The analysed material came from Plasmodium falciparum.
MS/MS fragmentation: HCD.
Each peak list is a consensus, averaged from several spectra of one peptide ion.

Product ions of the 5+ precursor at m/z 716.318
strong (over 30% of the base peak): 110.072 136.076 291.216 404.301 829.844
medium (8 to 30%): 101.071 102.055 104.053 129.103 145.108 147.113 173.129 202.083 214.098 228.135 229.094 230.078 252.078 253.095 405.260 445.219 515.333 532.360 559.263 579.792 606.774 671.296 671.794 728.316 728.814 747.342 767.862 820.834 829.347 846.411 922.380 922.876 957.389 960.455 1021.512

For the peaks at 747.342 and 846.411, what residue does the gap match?
A residue mass of 99.068, that of valine (V), matches the observed gap of 99.069.

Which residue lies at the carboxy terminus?
K = lysine.

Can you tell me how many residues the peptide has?
A total of 29 residues.

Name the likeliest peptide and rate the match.
[iTRAQ4plex]-EGNNTSVNHDENSDADSLFNDHDENMQLK[iTRAQ4plex]
Certainty: 99%
Also possible: none close

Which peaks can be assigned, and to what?
101.071 imm(Q); 102.055 imm(E); 104.053 imm(M); 110.072 imm(H); 145.108 whole tag; 202.083 internal NS; 229.094 internal NN; 230.078 internal ND; 253.095 internal HD; 291.216 y1; 404.301 y2; 445.219 b3; 515.333 y3-NH3; 532.360 y3; 559.263 b4; 579.792 y8++; 606.774 b10++; 671.296 b11++; 671.794 b11++ M+1; 728.316 b12++; 728.814 b12++ M+1; 747.342 b6; 767.862 y11++; 820.834 b14-NH3++; 829.347 b14++; 829.844 b14++ M+1; 846.411 b7; 922.380 b16++; 922.876 b16++ M+1; 957.389 b17-NH3++; 960.455 b8; 1021.512 y7

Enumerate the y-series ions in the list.
y1, y2, y3, y7, y8 and y11.